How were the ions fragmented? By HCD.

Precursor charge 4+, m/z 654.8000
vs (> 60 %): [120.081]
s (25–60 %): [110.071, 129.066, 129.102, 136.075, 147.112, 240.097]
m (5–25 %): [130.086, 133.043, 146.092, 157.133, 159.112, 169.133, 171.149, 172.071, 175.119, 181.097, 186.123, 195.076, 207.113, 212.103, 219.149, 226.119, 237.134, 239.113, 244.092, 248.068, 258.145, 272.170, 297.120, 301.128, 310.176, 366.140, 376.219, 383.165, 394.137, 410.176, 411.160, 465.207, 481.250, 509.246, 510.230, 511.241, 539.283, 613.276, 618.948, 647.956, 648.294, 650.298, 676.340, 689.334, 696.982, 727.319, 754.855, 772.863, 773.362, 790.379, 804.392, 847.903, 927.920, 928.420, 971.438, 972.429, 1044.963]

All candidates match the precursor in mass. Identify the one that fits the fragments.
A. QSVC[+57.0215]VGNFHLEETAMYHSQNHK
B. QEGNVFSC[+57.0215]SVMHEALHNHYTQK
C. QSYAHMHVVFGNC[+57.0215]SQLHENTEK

Answer: B (QEGNVFSC[+57.0215]SVMHEALHNHYTQK). Series b and y, matched ions: 1 for A, 16 for B and 1 for C.

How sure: 99%
Peak annotations: immonium H 110.071; immonium F 120.081; y1-H2O 129.102; y1-NH3 130.086; immonium C(cam) 133.043; immonium Y 136.075; y1 147.112; int(GN) 172.071; y5+++ 226.119; b2-H2O 240.097; int(SC[+57.0215]) 248.068; y2-NH3 258.145; b3-H2O 297.120; int(HY) 301.128; y3 376.219; b4-H2O 411.160; b5-H2O 510.230; y4 539.283; y15+++ 618.948; y16+++ 647.956; y16+++ M+1 648.294; p-H2O++++ 650.298; y5 676.340; y11++ 689.334; y17+++ 696.982; y12++ 754.855; y6-NH3 773.362; y6 790.379; y13++ 804.392; y14++ 847.903; y15++ 927.920; y15++ M+1 928.420; y16++ 971.438; y17++ 1044.963